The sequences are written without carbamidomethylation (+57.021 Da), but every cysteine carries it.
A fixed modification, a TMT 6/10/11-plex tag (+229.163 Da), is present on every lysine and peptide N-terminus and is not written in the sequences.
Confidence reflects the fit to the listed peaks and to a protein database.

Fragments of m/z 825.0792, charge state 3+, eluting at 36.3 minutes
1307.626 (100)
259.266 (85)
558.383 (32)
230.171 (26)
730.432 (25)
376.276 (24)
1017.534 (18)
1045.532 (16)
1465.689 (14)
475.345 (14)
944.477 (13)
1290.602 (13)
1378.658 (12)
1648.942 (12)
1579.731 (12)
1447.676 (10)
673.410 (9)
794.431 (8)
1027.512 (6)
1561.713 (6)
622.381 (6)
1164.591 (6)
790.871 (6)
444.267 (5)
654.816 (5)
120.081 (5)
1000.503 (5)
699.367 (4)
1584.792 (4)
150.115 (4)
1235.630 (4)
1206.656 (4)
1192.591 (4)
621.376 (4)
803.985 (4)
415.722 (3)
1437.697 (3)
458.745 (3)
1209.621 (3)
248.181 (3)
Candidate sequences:
#1 RNSENNTFDASNVGN[+0.9840]M[+15.9949]VK picked at isotope +1 90%
Modifications: deamidation on N15 and oxidation on M16; Molecular formula: C96[13C]8H168N28[15N]2O37S; Bond coverage: 12 of 17; From protein: Uncharacterized protein YhcM (yhcM, P54597); Protein positions: 44-61; Species: Bacillus subtilis; Neutral mass: 2472.216 Da (M+1 peak)
Matched peaks: Imm-F at 120.081, cleaved tag at 230.171, y1 at 376.276, b5++ at 415.722, y2 at 475.345, y3-CH4SO at 558.383, y3 at 622.381, y4-CH4SO at 673.410, b4-NH3 at 699.367, y5-CH4SO at 730.432, y5 at 794.431, b6 at 944.477, a7 at 1017.534, b7-H2O at 1027.512, b7 at 1045.532, a8 at 1164.591, b8 at 1192.591, b9-NH3 at 1290.602, b9 at 1307.626, b10 at 1378.658, a11 at 1437.697, b11-H2O at 1447.676, b11 at 1465.689, b12-H2O at 1561.713, b12 at 1579.731

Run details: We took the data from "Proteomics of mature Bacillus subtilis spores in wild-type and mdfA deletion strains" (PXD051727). Species: Bacillus subtilis PY79. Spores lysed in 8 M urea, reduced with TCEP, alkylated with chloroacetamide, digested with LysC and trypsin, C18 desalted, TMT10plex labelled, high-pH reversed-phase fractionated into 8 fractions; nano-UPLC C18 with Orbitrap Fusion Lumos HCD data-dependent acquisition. Recorded for this sample: strain: PY79; material: mature spores; extract: high pH reversed-phase peptide fraction; fraction: 3. Proteins were cut into peptides with trypsin.